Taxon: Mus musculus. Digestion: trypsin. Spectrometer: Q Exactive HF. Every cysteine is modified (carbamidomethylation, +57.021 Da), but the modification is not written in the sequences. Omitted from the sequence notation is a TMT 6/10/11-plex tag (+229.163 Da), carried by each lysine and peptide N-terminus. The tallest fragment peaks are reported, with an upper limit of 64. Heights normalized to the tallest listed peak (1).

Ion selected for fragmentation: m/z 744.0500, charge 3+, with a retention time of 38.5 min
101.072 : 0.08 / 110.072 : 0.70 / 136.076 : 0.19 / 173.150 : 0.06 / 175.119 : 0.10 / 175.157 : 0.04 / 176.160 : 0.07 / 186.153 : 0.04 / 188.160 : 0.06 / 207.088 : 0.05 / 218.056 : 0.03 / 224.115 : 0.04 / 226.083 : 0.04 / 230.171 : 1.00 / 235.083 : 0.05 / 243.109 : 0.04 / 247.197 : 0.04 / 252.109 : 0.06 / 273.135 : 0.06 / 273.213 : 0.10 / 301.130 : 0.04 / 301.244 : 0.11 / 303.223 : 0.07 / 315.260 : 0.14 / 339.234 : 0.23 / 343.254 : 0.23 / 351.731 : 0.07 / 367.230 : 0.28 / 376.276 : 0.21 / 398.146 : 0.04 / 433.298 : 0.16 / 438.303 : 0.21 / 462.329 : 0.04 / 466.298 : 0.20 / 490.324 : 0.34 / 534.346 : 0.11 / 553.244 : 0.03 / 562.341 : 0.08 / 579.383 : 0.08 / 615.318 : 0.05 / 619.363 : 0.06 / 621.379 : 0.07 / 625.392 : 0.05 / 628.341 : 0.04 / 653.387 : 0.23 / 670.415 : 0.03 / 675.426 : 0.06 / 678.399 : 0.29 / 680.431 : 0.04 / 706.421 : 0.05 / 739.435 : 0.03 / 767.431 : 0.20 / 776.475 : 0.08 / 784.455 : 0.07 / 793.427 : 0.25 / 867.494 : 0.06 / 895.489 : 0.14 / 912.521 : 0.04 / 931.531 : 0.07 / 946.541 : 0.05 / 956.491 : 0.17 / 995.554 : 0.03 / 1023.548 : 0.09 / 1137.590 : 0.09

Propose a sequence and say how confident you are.
1) IFYNQQNHYDGSTGK [almost certain]

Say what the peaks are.
101.072 -> Q immonium | 110.072 -> H immonium | 136.076 -> Y immonium | 224.115 -> int(NH-CO) | 230.171 -> whole tag | 243.109 -> int(NQ) | 252.109 -> int(NH) | 273.135 -> int(HY-CO) | 301.130 -> int(HY) | 315.260 -> a1 | 343.254 -> b1 | 376.276 -> y1 | 433.298 -> y2 | 462.329 -> a2 | 490.324 -> b2 | 534.346 -> y3 | 553.244 -> int(FYNQ) | 621.379 -> y4 | 625.392 -> a3 | 653.387 -> b3 | 678.399 -> y5 | 739.435 -> a4 | 767.431 -> b4 | 793.427 -> y6 | 867.494 -> a5 | 895.489 -> b5 | 956.491 -> y7 | 995.554 -> a6 | 1023.548 -> b6 | 1137.590 -> b7